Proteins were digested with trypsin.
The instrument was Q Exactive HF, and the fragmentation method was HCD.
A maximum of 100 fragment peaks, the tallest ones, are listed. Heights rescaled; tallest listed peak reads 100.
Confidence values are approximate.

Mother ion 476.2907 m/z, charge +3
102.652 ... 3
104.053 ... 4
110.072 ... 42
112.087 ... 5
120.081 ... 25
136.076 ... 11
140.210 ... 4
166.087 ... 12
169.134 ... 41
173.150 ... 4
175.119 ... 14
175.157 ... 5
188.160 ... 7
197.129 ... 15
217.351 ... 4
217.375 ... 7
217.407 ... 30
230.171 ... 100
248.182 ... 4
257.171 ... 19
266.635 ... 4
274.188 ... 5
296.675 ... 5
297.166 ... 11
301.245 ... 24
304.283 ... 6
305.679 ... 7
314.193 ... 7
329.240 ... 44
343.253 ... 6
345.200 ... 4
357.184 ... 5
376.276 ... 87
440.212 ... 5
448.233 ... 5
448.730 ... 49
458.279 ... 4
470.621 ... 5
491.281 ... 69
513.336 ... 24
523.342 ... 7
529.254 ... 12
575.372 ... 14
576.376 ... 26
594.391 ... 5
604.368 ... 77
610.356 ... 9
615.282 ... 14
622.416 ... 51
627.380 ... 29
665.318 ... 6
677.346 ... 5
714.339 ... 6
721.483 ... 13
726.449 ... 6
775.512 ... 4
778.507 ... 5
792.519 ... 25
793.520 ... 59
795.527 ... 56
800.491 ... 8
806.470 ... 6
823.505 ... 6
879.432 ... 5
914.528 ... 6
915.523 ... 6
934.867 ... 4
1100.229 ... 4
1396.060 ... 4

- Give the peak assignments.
  m/z 110.07: Imm-H
m/z 120.08: Imm-F
m/z 230.17: intact tag
m/z 257.17: y2++
m/z 305.68: y3-NH3++
m/z 314.19: y3++
m/z 376.28: y1
m/z 448.23: internal-PVNH
m/z 470.62: precursor-NH3+++
m/z 491.28: b2
m/z 513.34: y2
m/z 576.38: a3
m/z 604.37: b3
m/z 610.36: y3-NH3
m/z 627.38: y3
m/z 726.45: y4
m/z 800.49: b5
m/z 806.47: y5-NH3
m/z 823.51: y5
m/z 914.53: b6

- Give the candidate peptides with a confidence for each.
  (tmt)-FNIPVNHK(tmt) (confident)

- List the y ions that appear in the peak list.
  y1, y2, y3, y4 and y5.

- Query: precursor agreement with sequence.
  Taking 476.2905 as the calculated m/z, the error equals +0.3 ppm.

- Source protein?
  Complement factor I (Cfi, Q9WUW3), residues 173 to 180.